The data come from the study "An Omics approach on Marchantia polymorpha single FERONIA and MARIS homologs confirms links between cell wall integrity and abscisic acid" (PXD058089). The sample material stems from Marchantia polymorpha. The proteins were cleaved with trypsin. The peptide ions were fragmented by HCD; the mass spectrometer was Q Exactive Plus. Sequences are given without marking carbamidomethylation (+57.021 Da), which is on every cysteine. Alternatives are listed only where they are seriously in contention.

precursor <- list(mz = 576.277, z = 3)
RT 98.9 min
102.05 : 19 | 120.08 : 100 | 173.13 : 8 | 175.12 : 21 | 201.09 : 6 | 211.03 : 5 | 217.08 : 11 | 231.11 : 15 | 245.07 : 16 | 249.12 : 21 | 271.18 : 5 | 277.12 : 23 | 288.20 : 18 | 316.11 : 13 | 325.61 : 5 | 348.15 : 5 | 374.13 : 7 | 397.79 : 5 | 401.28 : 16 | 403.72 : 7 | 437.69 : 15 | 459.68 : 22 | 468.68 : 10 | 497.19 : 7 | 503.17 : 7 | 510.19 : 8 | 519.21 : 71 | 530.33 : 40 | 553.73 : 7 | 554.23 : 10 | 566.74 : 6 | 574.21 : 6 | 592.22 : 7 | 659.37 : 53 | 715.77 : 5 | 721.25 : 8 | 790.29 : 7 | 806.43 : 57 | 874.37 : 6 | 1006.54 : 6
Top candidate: EFDEAESLFEELLR
Confidence: 99%
Other contenders: none
Molecular formula: C77H115N17O28 | Theoretical neutral mass: 1725.8097 Da | Intensity explained: 67% | Cleavages seen: 8 of 13 | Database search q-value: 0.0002 | Protein match: Cdc23 domain-containing protein (AXG93_1433s1070, A0A176W8Z3)
Fragment ions: 102.05 -> a1; 120.08 -> immonium F; 175.12 -> y1; 201.09 -> internal EA; 217.08 -> internal ES; 245.07 -> internal DE; 249.12 -> a2; 271.18 -> y2-NH3; 277.12 -> b2; 288.20 -> y2; 316.11 -> internal DEA; 374.13 -> b3-H2O; 401.28 -> y3; 403.72 -> y6++; 503.17 -> b4-H2O; 530.33 -> y4; 574.21 -> b5-H2O; 592.22 -> b5; 659.37 -> y5; 790.29 -> b7-H2O; 806.43 -> y6